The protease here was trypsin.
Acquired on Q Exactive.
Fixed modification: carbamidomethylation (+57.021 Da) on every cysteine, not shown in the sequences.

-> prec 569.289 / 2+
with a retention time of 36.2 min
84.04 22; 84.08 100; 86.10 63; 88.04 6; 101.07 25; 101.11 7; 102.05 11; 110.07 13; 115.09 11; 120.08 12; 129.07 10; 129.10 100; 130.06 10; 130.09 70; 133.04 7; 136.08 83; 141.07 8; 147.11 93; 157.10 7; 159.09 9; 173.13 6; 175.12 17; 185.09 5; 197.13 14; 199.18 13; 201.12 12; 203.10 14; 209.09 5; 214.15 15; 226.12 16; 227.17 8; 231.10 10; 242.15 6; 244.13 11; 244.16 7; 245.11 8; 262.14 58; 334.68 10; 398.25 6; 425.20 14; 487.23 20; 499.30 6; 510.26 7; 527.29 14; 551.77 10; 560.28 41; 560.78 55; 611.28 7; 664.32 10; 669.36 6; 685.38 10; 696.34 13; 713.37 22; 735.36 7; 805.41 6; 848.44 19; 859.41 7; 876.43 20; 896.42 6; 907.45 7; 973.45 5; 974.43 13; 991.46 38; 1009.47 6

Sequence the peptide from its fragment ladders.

The neutral mass calculated from the precursor m/z 569.289 and charge 2+ is 1136.563 Da.

From the C-terminus, the y series, with water plus one proton (19.018) as its origin:
y1 147.11: +128.09 = K
y2 262.14: +115.03 = D
y3 425.20: +163.06 = Y
y4 611.28: +186.08 = W
y6 896.42: +285.14 = a gap that may be E + R, or V + W (this step gives no order)
From the last y ion to the whole peptide (MH+): 241.15 = a gap that may be L/I + Q (this step gives no order)

b series (read from the N-terminus; start 1.007, a proton):
b2 242.15: +241.14 = a gap that may be L/I + Q (this step gives no order)
b3 398.25: +156.10 = R
b4 527.29: +129.04 = E
b5 713.37: +186.08 = W
b6 876.43: +163.06 = Y
b7 991.46: +115.03 = D
Mass difference, last b ion to MH+ minus H2O: 128.10 = K

That gives {241.14}REWYDK; these steps do not settle the rest.

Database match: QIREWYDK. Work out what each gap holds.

241.14 Da is QI, whose residues add up to 241.143.
Its calculated mass is 1136.561 Da, and the precursor gives 1136.563.

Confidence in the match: firm
Assignments:
84.08  Imm-K-NH3
129.10  y1-H2O
147.11  y1
136.08  Imm-Y
130.09  y1-NH3
86.10  Imm-L/I
262.14  y2
560.78  prec-NH3++
560.28  prec-H2O++
991.46  b7
101.07  a1
713.37  b5
84.04  Imm-E-H2O
876.43  b6
487.23  b7-H2O++
848.44  a6
214.15  a2
527.29  b4
425.20  y3
696.34  b5-NH3
974.43  b7-NH3
244.13  y2-H2O
102.05  Imm-E
685.38  a5
159.09  Imm-W
245.11  y2-NH3
101.11  Imm-K
859.41  b6-NH3
510.26  b4-NH3
611.28  y4
88.04  Imm-D
499.30  a4
896.42  y6
242.15  b2
398.25  b3
973.45  b7-H2O